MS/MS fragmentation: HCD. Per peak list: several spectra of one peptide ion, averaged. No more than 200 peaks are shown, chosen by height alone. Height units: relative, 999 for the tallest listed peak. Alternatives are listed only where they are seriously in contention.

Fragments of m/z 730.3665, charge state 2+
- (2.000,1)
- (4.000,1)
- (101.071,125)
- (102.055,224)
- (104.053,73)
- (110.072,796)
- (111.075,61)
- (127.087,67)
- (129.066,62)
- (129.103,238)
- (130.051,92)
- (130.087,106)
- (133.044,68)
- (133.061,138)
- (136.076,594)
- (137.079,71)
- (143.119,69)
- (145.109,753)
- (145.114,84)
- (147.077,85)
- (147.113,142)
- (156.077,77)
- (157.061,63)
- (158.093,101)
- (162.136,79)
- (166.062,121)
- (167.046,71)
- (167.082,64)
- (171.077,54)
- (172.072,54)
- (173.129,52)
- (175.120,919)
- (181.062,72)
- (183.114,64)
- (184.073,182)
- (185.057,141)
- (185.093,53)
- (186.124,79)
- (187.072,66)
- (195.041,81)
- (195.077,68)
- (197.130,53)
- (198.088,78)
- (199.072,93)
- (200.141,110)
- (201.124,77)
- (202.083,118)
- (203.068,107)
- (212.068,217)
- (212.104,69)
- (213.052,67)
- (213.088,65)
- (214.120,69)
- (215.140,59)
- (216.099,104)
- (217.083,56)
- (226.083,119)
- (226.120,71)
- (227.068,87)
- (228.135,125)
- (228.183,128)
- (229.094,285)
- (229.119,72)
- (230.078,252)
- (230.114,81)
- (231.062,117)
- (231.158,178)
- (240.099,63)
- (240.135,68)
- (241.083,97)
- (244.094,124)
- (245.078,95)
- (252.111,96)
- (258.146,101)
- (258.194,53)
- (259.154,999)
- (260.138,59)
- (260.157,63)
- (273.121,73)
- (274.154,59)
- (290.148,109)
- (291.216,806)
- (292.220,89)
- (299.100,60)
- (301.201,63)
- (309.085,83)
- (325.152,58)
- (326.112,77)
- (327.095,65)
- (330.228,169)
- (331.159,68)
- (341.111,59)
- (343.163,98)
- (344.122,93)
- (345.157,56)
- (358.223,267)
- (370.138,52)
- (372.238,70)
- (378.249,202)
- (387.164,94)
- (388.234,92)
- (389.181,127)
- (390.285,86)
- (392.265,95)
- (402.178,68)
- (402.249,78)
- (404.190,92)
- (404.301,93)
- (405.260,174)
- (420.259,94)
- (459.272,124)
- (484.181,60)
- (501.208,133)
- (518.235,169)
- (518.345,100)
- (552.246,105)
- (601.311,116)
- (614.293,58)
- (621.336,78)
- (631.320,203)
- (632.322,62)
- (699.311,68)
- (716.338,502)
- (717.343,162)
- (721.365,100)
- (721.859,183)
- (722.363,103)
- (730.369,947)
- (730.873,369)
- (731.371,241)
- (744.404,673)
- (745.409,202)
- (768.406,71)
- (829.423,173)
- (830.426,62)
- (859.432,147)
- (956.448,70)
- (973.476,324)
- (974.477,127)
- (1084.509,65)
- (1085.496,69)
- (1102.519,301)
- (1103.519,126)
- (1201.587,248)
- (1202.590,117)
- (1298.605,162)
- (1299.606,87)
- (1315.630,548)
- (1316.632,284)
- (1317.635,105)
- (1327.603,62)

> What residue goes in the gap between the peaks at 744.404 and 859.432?
gap=115.028; residue=aspartate (D); residue mass=115.027

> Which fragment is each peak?
y1 +R 175.120 | y2 +D 290.148 | y3 +N 404.190 | y4 +N 518.235 | y5 +L 631.320 | y6 +L 744.404 | y7 +D 859.432 | y8 +N 973.476 | y9 +E 1102.519 | y10 +V 1201.587 | b1 +[iTRAQ4plex]-N 259.154 | b2 +V 358.223 | b4 +EN 601.311 | b5 +D 716.338 | b6 +L 829.423 | y1-NH3 158.093 | y2-NH3 273.121 | y3-NH3 387.164 | y4-NH3 501.208 | y5-NH3 614.293 | y8-NH3 956.448 | y9-H2O 1084.509 | y9-NH3 1085.496 | b5-NH3 699.311 | a1 231.158 | a2 330.228 | a3 459.272 | parent-H2O++ 721.365 | parent-NH3++ 721.859 | parent++ 730.369 | VEN-H2O internal 325.152 | VEN internal 343.163 | NND internal 344.122 | imm(E) 102.055 | cleaved tag 145.109 | b1 iso1 260.157 | y5 iso1 632.322 | b5 iso1 717.343 | parent-NH3++ iso1 722.363 | parent++ iso1 730.873 | parent++ iso2 731.371 | y6 iso1 745.409 | b6 iso1 830.426 | y8 iso1 974.477 | y9 iso1 1103.519 | y10 iso1 1202.590

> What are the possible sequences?
* [iTRAQ4plex]-NVENDLLNNDR, confident

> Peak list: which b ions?
b1, b2, b4, b5 and b6.

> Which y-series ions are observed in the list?
y1, y2, y3, y4, y5, y6, y7, y8, y9 and y10.

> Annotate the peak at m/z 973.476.
For m/z 973.476, the assignment is y8: the last 8 residues (NDLLNNDR), charge 1+.